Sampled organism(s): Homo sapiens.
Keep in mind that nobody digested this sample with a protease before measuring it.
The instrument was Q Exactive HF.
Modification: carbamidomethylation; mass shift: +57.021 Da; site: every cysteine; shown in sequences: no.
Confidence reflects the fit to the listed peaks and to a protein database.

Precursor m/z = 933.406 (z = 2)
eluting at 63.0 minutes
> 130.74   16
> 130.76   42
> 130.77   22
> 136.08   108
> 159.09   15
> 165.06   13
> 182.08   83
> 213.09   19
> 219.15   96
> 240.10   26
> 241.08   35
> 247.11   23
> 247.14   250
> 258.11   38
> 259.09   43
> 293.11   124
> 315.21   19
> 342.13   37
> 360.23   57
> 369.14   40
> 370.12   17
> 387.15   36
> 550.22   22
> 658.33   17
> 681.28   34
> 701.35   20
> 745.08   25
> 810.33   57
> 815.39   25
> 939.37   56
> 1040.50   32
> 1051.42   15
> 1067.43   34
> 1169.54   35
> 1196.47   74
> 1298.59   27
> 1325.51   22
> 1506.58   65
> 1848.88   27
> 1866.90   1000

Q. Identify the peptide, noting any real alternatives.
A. FVIPDEGGPQEEQEEY
Certainty: 0.99

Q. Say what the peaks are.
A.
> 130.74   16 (unassigned)
> 130.76   42 (unassigned)
> 130.77   22 (unassigned)
> 136.08   108 (imm Y)
> 159.09   15 (unassigned)
> 165.06   13 (unassigned)
> 182.08   83 (y1)
> 213.09   19 (unassigned)
> 219.15   96 (a2)
> 240.10   26 (unassigned)
> 241.08   35 (unassigned)
> 247.11   23 (unassigned)
> 247.14   250 (b2)
> 258.11   38 (unassigned)
> 259.09   43 (unassigned)
> 293.11   124 (y2-H2O)
> 315.21   19 (unassigned)
> 342.13   37 (PDE internal)
> 360.23   57 (b3)
> 369.14   40 (QEE-H2O internal)
> 370.12   17 (unassigned)
> 387.15   36 (QEE internal)
> 550.22   22 (y4-H2O)
> 658.33   17 (unassigned)
> 681.28   34 (unassigned)
> 701.35   20 (b6)
> 745.08   25 (unassigned)
> 810.33   57 (unassigned)
> 815.39   25 (b8)
> 939.37   56 (unassigned)
> 1040.50   32 (b10)
> 1051.42   15 (y8)
> 1067.43   34 (unassigned)
> 1169.54   35 (b11)
> 1196.47   74 (unassigned)
> 1298.59   27 (b12)
> 1325.51   22 (unassigned)
> 1506.58   65 (y13)
> 1848.88   27 (unassigned)
> 1866.90   1000 (unassigned)